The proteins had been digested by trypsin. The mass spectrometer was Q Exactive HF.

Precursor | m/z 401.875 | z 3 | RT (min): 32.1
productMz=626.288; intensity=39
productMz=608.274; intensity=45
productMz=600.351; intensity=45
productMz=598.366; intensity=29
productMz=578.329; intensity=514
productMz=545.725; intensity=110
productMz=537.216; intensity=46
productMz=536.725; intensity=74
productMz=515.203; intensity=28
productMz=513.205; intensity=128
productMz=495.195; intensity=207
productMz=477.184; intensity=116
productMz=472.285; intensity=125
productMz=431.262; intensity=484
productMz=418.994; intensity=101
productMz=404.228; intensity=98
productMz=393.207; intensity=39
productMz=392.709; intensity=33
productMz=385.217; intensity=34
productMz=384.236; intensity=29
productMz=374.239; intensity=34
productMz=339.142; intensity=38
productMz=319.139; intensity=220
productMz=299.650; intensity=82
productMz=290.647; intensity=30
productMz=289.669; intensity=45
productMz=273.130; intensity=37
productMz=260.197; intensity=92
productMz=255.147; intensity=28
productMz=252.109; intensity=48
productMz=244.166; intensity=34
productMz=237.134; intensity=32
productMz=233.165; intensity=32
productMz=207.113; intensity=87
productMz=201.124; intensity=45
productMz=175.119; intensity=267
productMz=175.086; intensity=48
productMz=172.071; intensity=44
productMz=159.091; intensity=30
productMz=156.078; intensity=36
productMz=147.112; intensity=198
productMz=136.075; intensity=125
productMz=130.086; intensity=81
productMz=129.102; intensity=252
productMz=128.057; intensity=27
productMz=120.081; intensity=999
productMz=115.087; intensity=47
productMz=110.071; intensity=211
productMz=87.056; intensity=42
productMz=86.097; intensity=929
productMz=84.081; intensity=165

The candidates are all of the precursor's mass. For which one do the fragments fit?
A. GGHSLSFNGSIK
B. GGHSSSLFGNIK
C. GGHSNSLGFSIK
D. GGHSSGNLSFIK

B, peptide GGHSSSLFGNIK. b and y ions matched: 4 for A, 10 for B, 4 for C and 4 for D.

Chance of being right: 99%
Peak identities:
84.081: K-NH3 immonium
86.097: L/I immonium
87.056: a2
110.071: H immonium
120.081: F immonium
129.102: y1-H2O
130.086: y1-NH3
147.112: y1
172.071: GN internal
201.124: SL internal
252.109: b3
260.197: y2
289.669: y5^2
319.139: FGN internal
339.142: b4
374.239: y3
431.262: y4
495.195: b6-H2O
513.205: b6
578.329: y5
608.274: b7-H2O
626.288: b7